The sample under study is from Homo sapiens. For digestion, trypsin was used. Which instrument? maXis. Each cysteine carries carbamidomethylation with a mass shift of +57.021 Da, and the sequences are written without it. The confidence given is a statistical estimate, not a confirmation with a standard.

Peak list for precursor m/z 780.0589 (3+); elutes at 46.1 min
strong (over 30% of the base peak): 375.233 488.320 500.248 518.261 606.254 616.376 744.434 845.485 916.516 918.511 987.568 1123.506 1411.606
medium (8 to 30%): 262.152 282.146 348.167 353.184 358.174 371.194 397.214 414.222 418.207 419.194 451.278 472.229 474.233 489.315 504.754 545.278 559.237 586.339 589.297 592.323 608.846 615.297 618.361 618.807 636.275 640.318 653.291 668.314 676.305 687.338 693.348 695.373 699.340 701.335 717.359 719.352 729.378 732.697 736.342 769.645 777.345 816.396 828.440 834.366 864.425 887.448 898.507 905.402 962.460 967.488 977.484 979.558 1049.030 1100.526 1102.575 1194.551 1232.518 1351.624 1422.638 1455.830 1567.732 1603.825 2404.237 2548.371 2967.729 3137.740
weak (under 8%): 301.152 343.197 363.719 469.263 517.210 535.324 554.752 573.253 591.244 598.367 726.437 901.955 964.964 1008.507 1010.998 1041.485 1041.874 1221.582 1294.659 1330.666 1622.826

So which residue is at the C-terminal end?
Arginine, R.

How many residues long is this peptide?
Residues: 22.

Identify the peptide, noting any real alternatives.
EVAAFAQFGSDLDAATQQLLSR, almost certain

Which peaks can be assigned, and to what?
262.152 y2, 375.233 y3, 488.320 y4, 616.376 y5, 744.434 y6, 845.485 y7, 916.516 y8, 987.568 y9, 1102.575 y10, 371.194 b4, 518.261 b5, 589.297 b6, 717.359 b7, 864.425 b8, 1123.506 b11, 1351.624 b13, 1422.638 b14, 598.367 y5-H2O, 726.437 y6-H2O, 363.719 y6-H2O++, 898.507 y8-H2O, 729.378 y14-NH3++, 1603.825 y15-H2O, 901.955 y17-H2O++, 1010.998 y19-H2O++, 282.146 b3-H2O, 353.184 b4-H2O, 500.248 b5-H2O, 699.340 b7-H2O, 343.197 a4, 301.152 ATQ internal, 358.174 TQQ internal, 418.207 AFAQ internal

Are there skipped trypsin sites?
No missed cleavages.